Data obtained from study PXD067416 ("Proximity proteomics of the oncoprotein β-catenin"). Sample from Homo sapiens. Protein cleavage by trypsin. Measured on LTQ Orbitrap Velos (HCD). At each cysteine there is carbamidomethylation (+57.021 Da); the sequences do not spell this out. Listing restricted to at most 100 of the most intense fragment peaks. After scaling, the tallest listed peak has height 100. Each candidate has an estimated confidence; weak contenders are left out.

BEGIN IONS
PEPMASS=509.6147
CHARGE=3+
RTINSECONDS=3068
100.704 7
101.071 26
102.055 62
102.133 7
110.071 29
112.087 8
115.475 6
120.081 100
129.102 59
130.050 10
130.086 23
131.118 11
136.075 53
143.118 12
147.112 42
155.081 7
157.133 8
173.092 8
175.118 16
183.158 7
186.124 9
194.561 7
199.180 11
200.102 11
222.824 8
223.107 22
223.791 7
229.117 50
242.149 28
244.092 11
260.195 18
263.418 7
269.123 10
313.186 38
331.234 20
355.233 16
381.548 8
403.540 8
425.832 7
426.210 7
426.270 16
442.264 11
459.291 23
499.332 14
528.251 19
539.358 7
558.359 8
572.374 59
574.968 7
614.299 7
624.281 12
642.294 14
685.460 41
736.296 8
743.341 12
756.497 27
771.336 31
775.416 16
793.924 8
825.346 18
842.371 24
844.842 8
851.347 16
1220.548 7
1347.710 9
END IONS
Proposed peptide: ERNQNEALLQAIK (confidence 99%)
Calculated mass: 1525.8213 Da
Share of listed intensity explained: 52%
Protein match: Tetratricopeptide repeat protein 4 (TTC4, O95801)
Position in protein: 215-227
Stretches of unproven order: E1-Q4
Peak identities:
101.07  imm. Q
102.06  a(1)
112.09  imm. R-NH3
129.10  y(1)-H2O
130.09  y(1)-NH3
147.11  y(1)
260.20  y(2)
269.12  b(2)-NH3
313.19  int LQA
331.23  y(3)
355.23  int LLQ
426.27  int ALLQ
442.26  y(4)-NH3
459.29  y(4)
528.25  b(4)
572.37  y(5)
614.30  a(5)
624.28  b(5)-H2O
642.29  b(5)
685.46  y(6)
743.34  a(6)
756.50  y(7)
771.34  b(6)
825.35  b(7)-NH3
842.37  b(7)